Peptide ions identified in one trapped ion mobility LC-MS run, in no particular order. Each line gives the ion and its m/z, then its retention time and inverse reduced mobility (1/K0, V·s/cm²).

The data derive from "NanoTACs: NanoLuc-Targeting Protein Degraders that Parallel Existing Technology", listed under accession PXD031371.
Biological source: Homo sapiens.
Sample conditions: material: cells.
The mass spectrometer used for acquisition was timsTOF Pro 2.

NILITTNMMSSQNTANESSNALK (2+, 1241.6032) RT 83.5 min; 1/K0 = 1.304
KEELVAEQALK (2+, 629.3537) RT 43.5 min; 1/K0 = 0.897
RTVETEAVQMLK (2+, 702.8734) RT 58.2 min; 1/K0 = 0.984
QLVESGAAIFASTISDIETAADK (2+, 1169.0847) RT 113.1 min; 1/K0 = 1.262
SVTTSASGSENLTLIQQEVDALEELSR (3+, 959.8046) RT 113.3 min; 1/K0 = 1.031
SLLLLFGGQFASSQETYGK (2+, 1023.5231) RT 105.9 min; 1/K0 = 1.161
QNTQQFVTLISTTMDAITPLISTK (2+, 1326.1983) RT 118.4 min; 1/K0 = 1.365
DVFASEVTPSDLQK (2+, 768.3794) RT 76.6 min; 1/K0 = 0.993
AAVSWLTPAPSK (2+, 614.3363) RT 68.8 min; 1/K0 = 0.893
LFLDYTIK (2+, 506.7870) RT 85.3 min; 1/K0 = 0.831
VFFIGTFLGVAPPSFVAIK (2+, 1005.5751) RT 116.2 min; 1/K0 = 1.155
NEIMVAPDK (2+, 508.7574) RT 44.5 min; 1/K0 = 0.813
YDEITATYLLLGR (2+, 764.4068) RT 100.9 min; 1/K0 = 1.016
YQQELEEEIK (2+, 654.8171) RT 53.9 min; 1/K0 = 0.936
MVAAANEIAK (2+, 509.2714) RT 42.4 min; 1/K0 = 0.830
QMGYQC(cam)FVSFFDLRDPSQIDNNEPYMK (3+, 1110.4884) RT 107.8 min; 1/K0 = 1.049
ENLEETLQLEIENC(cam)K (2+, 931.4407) RT 77.0 min; 1/K0 = 1.071
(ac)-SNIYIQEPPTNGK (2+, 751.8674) RT 70.5 min; 1/K0 = 1.001
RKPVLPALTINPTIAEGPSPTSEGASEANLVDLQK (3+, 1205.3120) RT 93.9 min; 1/K0 = 1.140
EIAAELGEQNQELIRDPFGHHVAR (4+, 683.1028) RT 79.4 min; 1/K0 = 0.906
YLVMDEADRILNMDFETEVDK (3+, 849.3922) RT 108.1 min; 1/K0 = 0.923
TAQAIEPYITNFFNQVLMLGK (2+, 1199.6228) RT 118.6 min; 1/K0 = 1.269
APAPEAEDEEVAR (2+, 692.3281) RT 41.7 min; 1/K0 = 0.961
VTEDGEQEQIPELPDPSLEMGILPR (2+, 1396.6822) RT 106.2 min; 1/K0 = 1.318
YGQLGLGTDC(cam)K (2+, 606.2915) RT 51.1 min; 1/K0 = 0.887
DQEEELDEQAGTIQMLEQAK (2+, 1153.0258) RT 92.0 min; 1/K0 = 1.200
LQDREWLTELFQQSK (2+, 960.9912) RT 95.7 min; 1/K0 = 1.112
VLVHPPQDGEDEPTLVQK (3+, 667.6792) RT 62.7 min; 1/K0 = 0.855
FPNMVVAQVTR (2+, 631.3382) RT 74.2 min; 1/K0 = 0.900
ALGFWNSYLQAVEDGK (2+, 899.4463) RT 105.2 min; 1/K0 = 1.090
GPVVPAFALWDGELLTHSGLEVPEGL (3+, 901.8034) RT 117.9 min; 1/K0 = 1.061
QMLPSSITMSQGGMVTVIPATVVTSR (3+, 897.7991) RT 103.2 min; 1/K0 = 1.124
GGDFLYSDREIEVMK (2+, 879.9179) RT 79.0 min; 1/K0 = 1.109
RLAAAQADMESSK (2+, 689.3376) RT 33.7 min; 1/K0 = 0.940
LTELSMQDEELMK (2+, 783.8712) RT 78.6 min; 1/K0 = 1.021
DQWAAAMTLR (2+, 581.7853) RT 78.0 min; 1/K0 = 0.881
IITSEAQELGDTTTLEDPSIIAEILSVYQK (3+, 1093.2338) RT 116.4 min; 1/K0 = 1.195
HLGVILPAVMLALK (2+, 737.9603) RT 103.4 min; 1/K0 = 1.015
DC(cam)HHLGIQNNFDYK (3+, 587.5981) RT 54.9 min; 1/K0 = 0.783
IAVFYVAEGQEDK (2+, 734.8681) RT 74.2 min; 1/K0 = 0.958
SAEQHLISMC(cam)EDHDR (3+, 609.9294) RT 45.4 min; 1/K0 = 0.831
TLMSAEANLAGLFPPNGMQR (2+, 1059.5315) RT 102.4 min; 1/K0 = 1.192
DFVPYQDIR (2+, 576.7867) RT 73.9 min; 1/K0 = 0.860
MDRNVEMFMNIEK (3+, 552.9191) RT 78.0 min; 1/K0 = 0.782